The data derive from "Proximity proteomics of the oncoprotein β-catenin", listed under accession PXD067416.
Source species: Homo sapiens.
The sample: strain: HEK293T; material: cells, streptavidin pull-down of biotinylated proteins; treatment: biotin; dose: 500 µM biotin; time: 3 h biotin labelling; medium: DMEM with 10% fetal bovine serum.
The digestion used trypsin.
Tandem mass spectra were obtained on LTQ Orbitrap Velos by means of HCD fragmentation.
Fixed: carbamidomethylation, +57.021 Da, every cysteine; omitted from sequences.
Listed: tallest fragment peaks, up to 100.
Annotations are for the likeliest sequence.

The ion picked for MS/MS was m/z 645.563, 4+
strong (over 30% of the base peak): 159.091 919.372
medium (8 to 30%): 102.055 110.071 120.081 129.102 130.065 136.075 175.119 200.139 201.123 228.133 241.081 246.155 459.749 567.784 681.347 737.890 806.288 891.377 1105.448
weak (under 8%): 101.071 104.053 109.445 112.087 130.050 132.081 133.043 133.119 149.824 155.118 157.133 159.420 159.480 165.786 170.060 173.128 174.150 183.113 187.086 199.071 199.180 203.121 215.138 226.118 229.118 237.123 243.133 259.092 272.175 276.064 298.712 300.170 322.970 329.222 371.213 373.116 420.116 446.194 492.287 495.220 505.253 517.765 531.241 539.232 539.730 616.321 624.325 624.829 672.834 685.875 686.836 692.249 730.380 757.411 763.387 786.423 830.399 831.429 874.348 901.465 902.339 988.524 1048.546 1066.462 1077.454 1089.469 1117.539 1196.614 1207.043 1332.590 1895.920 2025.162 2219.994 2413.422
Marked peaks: immonium W 159.091 | b(7) 919.372 | y(8)^2 459.749 | y(12)^2 681.347 | b(6) 806.288 | a(7) 891.377 | b(8) 1105.448 | internal NL 228.133 | y(10)^2 567.784 | y(13)^2 737.890 | y(1) 175.119 | internal SI 201.123 | internal NL-28 200.139 | immonium E 102.055 | y(11)^2 13C 624.829 | internal LW-28 272.175 | a(1) 133.043 | y(11)^2 624.325 | y(4)-17 531.241 | immonium M 104.053 | immonium R-17 112.087 | y(12)-17^2 672.834 | y(10)-17 1117.539 | internal LT 215.138 | a(8) 1077.454 | internal LW 300.170 | b(10) 1332.590 | b(5) 692.249 | y(8)-17 901.465 | b(2) 276.064 | internal SI-18 183.113 | b(7)-17 902.339 | internal SI-28 173.128 | y(6)-17 757.411 | y(3)-17 371.213
Putative peptide: CDMRENLWLNLTDGSILCGRR (99%)
Formula: C106H175N35O34S3
Monoisotopic mass: 2578.2203 Da
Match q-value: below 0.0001
Protein match: Ubiquitin carboxyl-terminal hydrolase 5 (USP5, P45974)
Residues: 202-222
Organism: Homo sapiens